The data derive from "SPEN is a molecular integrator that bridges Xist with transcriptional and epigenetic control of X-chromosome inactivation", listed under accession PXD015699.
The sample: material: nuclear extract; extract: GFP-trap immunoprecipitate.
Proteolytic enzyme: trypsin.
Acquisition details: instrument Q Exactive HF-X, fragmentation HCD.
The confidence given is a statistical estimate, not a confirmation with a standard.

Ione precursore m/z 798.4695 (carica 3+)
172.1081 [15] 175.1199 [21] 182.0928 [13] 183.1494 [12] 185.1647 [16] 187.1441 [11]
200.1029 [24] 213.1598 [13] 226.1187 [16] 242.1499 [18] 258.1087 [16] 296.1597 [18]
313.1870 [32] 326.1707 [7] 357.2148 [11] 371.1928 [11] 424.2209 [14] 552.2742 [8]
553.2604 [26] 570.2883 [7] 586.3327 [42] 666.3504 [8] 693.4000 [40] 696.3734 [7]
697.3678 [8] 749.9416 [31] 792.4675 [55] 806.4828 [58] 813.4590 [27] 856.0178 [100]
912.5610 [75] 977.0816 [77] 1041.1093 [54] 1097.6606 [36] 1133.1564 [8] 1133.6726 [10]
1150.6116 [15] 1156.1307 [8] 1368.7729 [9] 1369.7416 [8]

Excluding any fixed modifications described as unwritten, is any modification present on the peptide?
Modifications to report: none.

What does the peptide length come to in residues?
Length: 21 residues.

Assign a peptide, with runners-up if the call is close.
QALQEIVILPSLRPELFTGLR
Reliability: very strong, 99%

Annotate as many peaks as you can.
y15++ = 856.02; y17++ = 977.08; y16++ = 912.56; y14++ = 806.48; precursor-H2O+++ = 792.47; y18++ = 1041.11; y12++ = 693.40; y19++ = 1097.66; b3 = 313.19; y13++ = 749.94; b5-NH3 = 553.26; b2 = 200.10; y1 = 175.12; LQ internal = 242.15; b3-NH3 = 296.16; QE internal = 258.11; IV-CO internal = 185.16; a2 = 172.11; b4-NH3 = 424.22; IV internal = 213.16; b2-H2O = 182.09; LQE internal = 371.19; y12-NH3 = 1368.77; b5-H2O = 552.27; b6-NH3 = 666.35; b5 = 570.29

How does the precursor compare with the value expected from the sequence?
Against the calculated m/z of 798.4687, the error is +1.0 ppm.

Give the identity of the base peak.
The signal at m/z 856.0178 corresponds to y15++, namely the last 15 residues (VILPSLRPELFTGLR), charge 2+.

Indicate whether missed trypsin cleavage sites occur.
Zero.

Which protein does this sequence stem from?
Spastin (Spast, Q9QYY8), residues 350 to 370.